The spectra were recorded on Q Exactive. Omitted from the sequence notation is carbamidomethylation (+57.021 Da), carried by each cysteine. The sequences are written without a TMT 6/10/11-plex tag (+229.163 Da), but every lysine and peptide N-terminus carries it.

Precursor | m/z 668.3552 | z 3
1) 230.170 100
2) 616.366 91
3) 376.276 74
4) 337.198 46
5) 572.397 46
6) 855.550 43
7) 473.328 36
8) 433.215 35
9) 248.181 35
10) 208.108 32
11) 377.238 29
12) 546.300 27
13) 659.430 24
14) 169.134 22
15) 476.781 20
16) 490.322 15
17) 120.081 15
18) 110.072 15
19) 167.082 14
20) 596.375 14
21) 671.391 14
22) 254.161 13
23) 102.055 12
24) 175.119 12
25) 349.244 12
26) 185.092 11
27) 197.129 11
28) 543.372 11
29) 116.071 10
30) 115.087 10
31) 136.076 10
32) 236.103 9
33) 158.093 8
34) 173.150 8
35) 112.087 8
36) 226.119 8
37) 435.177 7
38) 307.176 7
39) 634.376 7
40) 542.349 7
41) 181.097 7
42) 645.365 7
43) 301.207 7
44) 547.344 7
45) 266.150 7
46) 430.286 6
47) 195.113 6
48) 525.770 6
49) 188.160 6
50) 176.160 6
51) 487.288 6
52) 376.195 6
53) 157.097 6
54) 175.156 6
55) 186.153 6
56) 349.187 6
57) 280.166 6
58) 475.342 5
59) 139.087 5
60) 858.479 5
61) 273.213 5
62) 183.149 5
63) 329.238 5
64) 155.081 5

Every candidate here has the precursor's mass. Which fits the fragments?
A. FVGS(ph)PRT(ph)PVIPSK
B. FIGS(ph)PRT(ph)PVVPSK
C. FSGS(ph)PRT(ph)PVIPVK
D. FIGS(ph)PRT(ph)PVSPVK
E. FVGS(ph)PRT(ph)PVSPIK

It is D, FIGS(ph)PRT(ph)PVSPVK.

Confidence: confident, 99%
What each peak is:
112.087 immonium R-NH3
120.081 immonium F
230.170 cleaved tag
349.244 a(1)
376.276 y(1)
377.238 b(1)
435.177 int. PRT(ph)
475.342 y(2)
490.322 b(2)
525.770 b(7)-H3PO4++
547.344 b(3)
572.397 y(3)
596.375 y(9)-H3PO4++
616.366 b(4)-H3PO4
645.365 y(9)++
659.430 y(4)
855.550 y(6)